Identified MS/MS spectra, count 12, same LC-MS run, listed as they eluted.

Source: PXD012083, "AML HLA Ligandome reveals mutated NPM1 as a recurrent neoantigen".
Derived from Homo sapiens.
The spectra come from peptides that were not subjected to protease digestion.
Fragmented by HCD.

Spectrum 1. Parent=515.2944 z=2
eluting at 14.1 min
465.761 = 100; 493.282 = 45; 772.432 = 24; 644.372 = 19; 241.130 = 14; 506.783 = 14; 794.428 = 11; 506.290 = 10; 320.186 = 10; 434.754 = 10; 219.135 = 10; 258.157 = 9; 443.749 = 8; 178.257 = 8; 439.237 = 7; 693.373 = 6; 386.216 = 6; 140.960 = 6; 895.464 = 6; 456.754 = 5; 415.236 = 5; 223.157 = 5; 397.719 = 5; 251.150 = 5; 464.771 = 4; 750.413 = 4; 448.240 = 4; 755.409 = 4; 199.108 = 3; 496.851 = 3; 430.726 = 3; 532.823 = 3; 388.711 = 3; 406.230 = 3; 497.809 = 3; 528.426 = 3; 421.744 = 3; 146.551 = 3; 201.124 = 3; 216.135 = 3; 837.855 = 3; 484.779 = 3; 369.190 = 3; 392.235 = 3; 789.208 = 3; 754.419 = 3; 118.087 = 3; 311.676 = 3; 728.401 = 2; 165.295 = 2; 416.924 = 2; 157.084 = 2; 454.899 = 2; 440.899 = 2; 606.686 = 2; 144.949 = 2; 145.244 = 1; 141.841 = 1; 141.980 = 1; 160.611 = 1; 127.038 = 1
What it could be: {"TRQPRATTV": "very high"}
Order taken from the database: P4-A6
Interpreted peaks: 118.087 y1 | 201.124 y2-18 | 219.135 y2 | 241.130 b2-17 | 258.157 b2 | 311.676 b5-17^2+ | 320.186 y3 | 369.190 b3-17 | 386.216 b3 | 397.719 b7-17^2+ | 406.230 b7^2+ | 448.240 b8-17^2+ | 456.754 b8^2+ | 464.771 y8^2+ | 506.290 precursor-18^2+ | 506.783 precursor-17^2+ | 644.372 y6 | 693.373 b6-17 | 754.419 y7-18 | 755.409 y7-17 | 772.432 y7 | 794.428 b7-17

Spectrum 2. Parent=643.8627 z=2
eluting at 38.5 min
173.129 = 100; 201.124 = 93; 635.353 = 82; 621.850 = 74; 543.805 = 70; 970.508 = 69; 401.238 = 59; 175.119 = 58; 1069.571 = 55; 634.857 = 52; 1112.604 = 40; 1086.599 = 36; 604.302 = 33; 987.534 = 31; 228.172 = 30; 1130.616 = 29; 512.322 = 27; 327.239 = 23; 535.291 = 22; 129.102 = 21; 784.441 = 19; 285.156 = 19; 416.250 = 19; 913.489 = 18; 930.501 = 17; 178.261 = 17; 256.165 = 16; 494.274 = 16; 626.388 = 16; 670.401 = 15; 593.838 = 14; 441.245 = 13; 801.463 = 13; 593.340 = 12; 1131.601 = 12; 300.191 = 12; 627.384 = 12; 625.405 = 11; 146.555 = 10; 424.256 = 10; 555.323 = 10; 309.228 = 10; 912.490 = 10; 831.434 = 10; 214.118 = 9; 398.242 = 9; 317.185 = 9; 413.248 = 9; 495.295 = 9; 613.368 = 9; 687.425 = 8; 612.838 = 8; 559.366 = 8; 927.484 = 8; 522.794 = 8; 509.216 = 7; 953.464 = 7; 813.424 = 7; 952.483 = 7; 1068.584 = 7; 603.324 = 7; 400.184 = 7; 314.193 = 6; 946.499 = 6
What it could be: {"TVVGENGSVLRR": "very high"}
Order taken from the database: G7-R11
Interpreted peaks: 173.129 a2 | 175.119 y1 | 201.124 b2 | 256.165 internal VVG | 300.191 b3 | 314.193 y2-17 | 400.184 internal VGEN | 401.238 y7^2+ | 494.274 y9^2+ | 535.291 y10-17^2+ | 543.805 y10^2+ | 593.340 y11^2+ | 593.838 y11^2+ iso1 | 634.857 precursor-18^2+ | 635.353 precursor-17^2+ | 670.401 y6-17 | 687.425 y6 | 784.441 y7-17 | 801.463 y7 | 913.489 y8-17 | 930.501 y8 | 970.508 y9-17 | 987.534 y9 | 1068.584 y10-18 | 1069.571 y10-17 | 1086.599 y10 | 1112.604 b11

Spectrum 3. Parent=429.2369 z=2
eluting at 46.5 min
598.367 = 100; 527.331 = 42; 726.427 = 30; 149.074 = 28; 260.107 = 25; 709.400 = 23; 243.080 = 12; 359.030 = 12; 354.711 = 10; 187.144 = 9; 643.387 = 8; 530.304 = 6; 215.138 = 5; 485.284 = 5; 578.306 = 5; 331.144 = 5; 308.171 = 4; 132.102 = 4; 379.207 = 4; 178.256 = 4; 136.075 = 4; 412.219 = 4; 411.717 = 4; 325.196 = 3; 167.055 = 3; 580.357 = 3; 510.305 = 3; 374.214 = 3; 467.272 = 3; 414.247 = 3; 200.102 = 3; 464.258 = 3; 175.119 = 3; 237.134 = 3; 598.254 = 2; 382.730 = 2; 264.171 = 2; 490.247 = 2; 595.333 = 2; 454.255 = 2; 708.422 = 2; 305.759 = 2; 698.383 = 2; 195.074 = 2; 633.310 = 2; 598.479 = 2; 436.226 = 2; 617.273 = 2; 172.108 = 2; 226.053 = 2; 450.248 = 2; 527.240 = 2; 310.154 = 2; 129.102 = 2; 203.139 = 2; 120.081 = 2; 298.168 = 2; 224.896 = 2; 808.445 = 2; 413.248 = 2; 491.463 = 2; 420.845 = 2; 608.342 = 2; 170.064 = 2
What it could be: {"MQAPRAAL": "very high"}
Order taken from the database: P4-A6
Interpreted peaks: 132.102 y1 | 172.108 internal QA-28 | 200.102 internal QA | 203.139 y2 | 243.080 b2-17 | 260.107 b2 | 264.171 y5^2+ | 325.196 internal APR | 331.144 b3 | 413.248 y4-17 | 510.305 y5-17 | 527.331 y5 | 598.367 y6 | 709.400 y7-17 | 726.427 y7

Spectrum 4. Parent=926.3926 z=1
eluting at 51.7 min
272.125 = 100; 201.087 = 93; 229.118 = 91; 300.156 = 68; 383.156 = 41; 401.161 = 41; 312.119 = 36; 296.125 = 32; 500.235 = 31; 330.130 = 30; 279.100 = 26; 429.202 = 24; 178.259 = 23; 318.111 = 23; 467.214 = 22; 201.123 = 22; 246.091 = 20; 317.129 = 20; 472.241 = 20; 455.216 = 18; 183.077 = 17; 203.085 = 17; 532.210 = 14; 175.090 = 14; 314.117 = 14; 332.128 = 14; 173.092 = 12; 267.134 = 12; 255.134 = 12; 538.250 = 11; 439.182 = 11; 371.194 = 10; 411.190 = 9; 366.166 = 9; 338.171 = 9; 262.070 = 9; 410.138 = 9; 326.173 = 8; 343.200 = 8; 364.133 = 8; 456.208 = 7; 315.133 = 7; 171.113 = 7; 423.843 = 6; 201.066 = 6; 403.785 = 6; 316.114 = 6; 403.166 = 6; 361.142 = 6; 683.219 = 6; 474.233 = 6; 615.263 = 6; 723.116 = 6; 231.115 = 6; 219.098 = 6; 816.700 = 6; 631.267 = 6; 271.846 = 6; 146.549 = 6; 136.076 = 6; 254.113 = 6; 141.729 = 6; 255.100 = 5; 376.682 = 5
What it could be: {"VEAEAMNY": "very high"}
Order taken from the database: V1-E2, N7-Y8
Interpreted peaks: 136.076 imm. Y | 201.123 a2 | 229.118 b2 | 254.113 internal AEA-18 | 272.125 internal AEA | 296.125 y2 | 300.156 b3 | 312.119 internal EAE-18 | 314.117 internal EAM-18 | 317.129 internal AMN | 330.130 internal EAE | 332.128 internal EAM | 403.166 internal AEAM | 411.190 b4-18 | 429.202 b4 | 472.241 a5 | 500.235 b5

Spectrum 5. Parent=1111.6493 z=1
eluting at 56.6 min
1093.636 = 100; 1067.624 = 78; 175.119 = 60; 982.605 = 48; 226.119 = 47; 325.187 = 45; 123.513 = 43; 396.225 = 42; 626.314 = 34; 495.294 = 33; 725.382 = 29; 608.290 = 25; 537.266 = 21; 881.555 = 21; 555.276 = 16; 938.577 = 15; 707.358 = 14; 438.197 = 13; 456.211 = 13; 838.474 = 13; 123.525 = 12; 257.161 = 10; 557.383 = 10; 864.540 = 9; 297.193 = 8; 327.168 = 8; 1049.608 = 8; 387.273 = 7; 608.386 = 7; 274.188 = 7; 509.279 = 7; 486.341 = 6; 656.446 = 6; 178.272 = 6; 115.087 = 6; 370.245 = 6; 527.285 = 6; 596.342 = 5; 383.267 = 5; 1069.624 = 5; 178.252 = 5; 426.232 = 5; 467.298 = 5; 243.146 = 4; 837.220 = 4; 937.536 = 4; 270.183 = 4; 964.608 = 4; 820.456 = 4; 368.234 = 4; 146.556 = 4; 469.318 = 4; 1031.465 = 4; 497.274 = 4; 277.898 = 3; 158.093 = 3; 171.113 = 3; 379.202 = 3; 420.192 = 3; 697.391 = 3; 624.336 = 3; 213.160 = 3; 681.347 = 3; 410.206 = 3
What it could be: {"ETPQVAVIVR": "very high"}
Order taken from the database: P3-Q4
Interpreted peaks: 171.113 internal VA | 175.119 y1 | 213.160 internal VI | 226.119 internal PQ | 270.183 internal VAV | 274.188 y2 | 325.187 internal PQV | 327.168 internal TPQ | 383.267 internal VAVI | 387.273 y3 | 396.225 internal PQVA | 426.232 internal TPQV | 456.211 b4 | 486.341 y4 | 495.294 internal PQVAV | 527.285 a5 | 537.266 b5-18 | 555.276 b5 | 557.383 y5 | 626.314 b6 | 656.446 y6 | 697.391 a7 | 725.382 b7 | 820.456 b8-18 | 838.474 b8 | 864.540 y8-17 | 881.555 y8 | 937.536 b9 | 964.608 y9-18 | 982.605 y9 | 1093.636 precursor-18

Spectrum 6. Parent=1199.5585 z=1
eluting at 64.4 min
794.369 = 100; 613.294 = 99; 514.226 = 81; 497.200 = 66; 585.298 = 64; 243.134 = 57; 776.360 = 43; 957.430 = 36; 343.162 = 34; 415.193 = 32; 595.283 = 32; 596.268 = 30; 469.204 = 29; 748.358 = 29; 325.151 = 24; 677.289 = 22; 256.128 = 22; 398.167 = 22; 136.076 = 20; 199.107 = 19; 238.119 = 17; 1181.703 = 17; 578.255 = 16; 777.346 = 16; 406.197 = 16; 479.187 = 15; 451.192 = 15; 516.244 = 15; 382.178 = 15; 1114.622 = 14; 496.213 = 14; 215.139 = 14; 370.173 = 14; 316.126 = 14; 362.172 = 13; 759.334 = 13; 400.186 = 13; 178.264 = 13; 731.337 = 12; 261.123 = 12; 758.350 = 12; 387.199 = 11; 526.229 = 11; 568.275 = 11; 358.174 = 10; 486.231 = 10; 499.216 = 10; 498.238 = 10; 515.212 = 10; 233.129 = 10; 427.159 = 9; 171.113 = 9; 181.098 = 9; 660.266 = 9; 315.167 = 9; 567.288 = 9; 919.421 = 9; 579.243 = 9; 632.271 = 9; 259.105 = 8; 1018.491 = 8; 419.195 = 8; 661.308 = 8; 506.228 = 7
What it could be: {"IEYPTGSGNVY": "very high"}
Order taken from the database: I1-E2, P4-T5, G6-S7, G8-N9
Interpreted peaks: 136.076 imm. Y | 215.139 a2 | 238.119 internal PTG-18 | 243.134 b2 | 256.128 internal PTG | 259.105 internal SGN | 316.126 internal GSGN | 343.162 internal PTGS | 358.174 internal SGNV | 362.172 internal YPT | 400.186 internal PTGSG | 406.197 b3 | 419.195 internal YPTG | 514.226 internal PTGSGN | 578.255 y6-18 | 579.243 y6-17 | 596.268 y6 | 748.358 b7 | 776.360 y8-18 | 777.346 y8-17 | 794.369 y8 | 919.421 b9 | 957.430 y9 | 1018.491 b10

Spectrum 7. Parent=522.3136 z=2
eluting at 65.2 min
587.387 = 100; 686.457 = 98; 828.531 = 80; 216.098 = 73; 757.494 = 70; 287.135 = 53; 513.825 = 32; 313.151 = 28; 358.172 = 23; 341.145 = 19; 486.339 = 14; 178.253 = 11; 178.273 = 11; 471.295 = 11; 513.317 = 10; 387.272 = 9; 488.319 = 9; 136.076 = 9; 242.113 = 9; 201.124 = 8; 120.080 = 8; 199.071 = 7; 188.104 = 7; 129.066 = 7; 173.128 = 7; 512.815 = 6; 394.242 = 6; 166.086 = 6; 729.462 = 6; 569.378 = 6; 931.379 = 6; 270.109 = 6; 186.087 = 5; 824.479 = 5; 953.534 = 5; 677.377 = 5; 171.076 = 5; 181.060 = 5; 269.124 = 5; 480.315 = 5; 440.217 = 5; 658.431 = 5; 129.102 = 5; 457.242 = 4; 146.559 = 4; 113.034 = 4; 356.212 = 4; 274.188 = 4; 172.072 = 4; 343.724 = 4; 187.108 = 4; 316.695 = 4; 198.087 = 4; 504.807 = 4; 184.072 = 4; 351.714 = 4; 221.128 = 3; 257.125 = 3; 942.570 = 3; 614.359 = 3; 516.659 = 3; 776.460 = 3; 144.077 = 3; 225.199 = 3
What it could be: {"TNAAVTVLRV": "very high"}
Order taken from the database: R9-V10
Interpreted peaks: 173.128 internal VT-28 | 186.087 internal NA | 188.104 a2 | 198.087 b2-18 | 199.071 b2-17 | 201.124 internal VT | 216.098 b2 | 257.125 internal NAA | 269.124 b3-18 | 270.109 b3-17 | 274.188 y2 | 287.135 b3 | 341.145 b4-17 | 358.172 b4 | 387.272 y3 | 440.217 b5-17 | 457.242 b5 | 486.339 y4 | 569.378 y5-18 | 587.387 y5 | 686.457 y6 | 757.494 y7 | 828.531 y8 | 942.570 y9

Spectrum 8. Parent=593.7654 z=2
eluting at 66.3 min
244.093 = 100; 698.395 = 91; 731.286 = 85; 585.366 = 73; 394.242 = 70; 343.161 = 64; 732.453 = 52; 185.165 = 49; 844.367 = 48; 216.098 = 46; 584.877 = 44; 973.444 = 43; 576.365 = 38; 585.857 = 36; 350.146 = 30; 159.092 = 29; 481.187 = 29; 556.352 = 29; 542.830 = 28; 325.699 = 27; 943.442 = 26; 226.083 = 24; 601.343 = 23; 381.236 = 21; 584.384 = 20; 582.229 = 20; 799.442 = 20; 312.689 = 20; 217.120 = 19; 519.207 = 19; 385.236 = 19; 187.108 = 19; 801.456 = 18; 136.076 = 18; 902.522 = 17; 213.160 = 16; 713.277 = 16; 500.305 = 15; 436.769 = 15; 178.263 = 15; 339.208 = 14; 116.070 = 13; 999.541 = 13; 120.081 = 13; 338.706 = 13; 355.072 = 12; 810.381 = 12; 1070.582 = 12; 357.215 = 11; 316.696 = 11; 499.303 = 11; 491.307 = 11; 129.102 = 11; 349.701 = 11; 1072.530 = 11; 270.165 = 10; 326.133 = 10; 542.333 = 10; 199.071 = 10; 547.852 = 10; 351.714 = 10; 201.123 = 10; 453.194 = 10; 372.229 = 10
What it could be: {"NEVLPDHMTM": "high"}
Order taken from the database: N1-E2, P5-D6, H7-M10
Interpreted peaks: 216.098 a2 | 226.083 b2-18 | 244.093 b2 | 326.133 b3-17 | 343.161 b3 | 350.146 internal PDH | 481.187 internal PDHM | 519.207 y4 | 713.277 y6-18 | 731.286 y6 | 844.367 y7 | 943.442 y8

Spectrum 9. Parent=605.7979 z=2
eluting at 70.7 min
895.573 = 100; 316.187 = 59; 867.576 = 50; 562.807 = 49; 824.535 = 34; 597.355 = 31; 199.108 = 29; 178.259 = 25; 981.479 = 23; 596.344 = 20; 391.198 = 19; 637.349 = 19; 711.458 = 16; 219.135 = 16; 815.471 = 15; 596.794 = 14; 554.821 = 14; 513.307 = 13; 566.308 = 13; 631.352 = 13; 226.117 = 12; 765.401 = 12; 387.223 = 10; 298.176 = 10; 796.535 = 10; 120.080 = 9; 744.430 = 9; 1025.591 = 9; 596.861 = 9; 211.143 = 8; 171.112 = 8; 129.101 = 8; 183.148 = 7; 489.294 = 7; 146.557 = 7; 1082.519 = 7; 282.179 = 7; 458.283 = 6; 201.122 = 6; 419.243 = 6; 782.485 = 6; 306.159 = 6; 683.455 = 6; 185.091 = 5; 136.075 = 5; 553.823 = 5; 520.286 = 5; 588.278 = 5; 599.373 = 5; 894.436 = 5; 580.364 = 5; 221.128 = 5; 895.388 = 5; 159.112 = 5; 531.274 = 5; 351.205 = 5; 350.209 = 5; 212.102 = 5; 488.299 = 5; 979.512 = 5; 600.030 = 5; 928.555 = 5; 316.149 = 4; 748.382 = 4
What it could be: {"QTSEQAFLRM": "high"}
Order taken from the database: none
Interpreted peaks: 120.080 imm. F | 212.102 b2-18 | 306.159 y2 | 419.243 y3 | 531.274 b9^2+ | 566.308 y4 | 596.794 precursor-18^2+ | 637.349 y5 | 748.382 y6-17 | 765.401 y6 | 894.436 y7 | 981.479 y8 | 1082.519 y9

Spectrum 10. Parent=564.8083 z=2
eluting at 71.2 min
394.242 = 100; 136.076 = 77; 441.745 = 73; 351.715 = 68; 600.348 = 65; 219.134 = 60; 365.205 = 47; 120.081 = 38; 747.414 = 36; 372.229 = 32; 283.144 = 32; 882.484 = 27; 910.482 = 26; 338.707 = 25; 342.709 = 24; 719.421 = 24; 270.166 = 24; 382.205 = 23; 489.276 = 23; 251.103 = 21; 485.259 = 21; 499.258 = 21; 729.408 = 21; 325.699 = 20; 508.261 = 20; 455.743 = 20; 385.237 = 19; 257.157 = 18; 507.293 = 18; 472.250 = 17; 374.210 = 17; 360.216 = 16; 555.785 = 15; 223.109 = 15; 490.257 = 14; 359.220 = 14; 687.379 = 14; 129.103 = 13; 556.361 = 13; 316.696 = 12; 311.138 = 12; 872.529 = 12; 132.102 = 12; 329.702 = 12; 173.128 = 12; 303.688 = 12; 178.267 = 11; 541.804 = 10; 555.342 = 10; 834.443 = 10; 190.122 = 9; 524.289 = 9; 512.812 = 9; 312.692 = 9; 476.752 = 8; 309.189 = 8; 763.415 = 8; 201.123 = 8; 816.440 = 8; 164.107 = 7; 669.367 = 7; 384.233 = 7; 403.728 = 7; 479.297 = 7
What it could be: {"DRSLKFYSL": "very high"}
Order taken from the database: R2-L4
Interpreted peaks: 120.081 imm. F | 132.102 y1 | 136.076 imm. Y | 201.123 y2-18 | 219.134 y2 | 365.205 b6-18^2+ | 374.210 b6^2+ | 455.743 b7^2+ | 472.250 b4 | 490.257 b8-18^2+ | 499.258 b8^2+ | 507.293 y8^2+ | 600.348 b5 | 719.421 a6 | 729.408 b6-18 | 747.414 b6 | 882.484 a7 | 910.482 b7

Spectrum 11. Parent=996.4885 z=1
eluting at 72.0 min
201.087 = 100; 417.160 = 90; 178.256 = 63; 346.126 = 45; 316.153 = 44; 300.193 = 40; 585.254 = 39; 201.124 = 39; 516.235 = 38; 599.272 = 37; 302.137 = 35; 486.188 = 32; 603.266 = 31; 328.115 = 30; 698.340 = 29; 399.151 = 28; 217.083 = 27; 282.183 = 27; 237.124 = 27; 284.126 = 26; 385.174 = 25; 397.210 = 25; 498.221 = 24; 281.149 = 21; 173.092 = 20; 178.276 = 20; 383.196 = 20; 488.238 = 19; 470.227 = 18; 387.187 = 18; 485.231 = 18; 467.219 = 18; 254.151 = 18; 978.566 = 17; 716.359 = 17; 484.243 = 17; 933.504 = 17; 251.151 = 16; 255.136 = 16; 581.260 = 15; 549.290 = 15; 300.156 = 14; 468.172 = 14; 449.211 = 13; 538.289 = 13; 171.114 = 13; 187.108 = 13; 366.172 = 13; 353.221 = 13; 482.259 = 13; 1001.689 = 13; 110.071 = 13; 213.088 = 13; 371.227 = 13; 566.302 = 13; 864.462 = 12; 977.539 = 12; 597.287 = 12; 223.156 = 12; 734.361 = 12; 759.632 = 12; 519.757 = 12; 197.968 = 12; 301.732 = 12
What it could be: {"AETDVSLVY": "very high"}
Order taken from the database: A1-E2, V8-Y9
Interpreted peaks: 173.092 a2 | 201.087 b2 | 281.149 y2 | 282.183 internal VSL-18 | 300.193 internal VSL | 302.137 b3 | 316.153 internal TDV | 328.115 internal ETD-18 | 346.126 internal ETD | 399.151 b4-18 | 417.160 b4 | 488.238 a5 | 498.221 b5-18 | 516.235 b5 | 585.254 b6-18 | 603.266 b6 | 698.340 b7-18 | 716.359 b7

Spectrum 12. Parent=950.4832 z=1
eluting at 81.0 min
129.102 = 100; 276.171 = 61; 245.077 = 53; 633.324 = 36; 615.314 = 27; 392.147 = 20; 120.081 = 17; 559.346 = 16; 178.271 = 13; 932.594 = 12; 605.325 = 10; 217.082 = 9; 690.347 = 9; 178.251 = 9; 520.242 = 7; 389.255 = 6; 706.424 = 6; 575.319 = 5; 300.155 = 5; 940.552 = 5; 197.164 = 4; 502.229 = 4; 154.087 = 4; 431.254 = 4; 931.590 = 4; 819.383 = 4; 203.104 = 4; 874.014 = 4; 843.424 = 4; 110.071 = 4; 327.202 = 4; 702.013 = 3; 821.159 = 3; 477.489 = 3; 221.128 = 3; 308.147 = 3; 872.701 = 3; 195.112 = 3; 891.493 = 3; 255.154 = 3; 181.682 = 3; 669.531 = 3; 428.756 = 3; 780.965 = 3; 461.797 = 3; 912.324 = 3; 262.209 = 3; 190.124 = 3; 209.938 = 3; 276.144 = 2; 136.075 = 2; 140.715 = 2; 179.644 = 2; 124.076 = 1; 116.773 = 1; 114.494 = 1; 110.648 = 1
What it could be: {"DEFKIGEL": "very high"}
Order taken from the database: D1-E2
Interpreted peaks: 120.081 imm. F | 217.082 a2 | 245.077 b2 | 300.155 y3-18 | 389.255 internal FKI | 392.147 b3 | 431.254 y4 | 502.229 b4-18 | 520.242 b4 | 559.346 y5 | 615.314 b5-18 | 633.324 b5 | 690.347 b6 | 706.424 y6 | 819.383 b7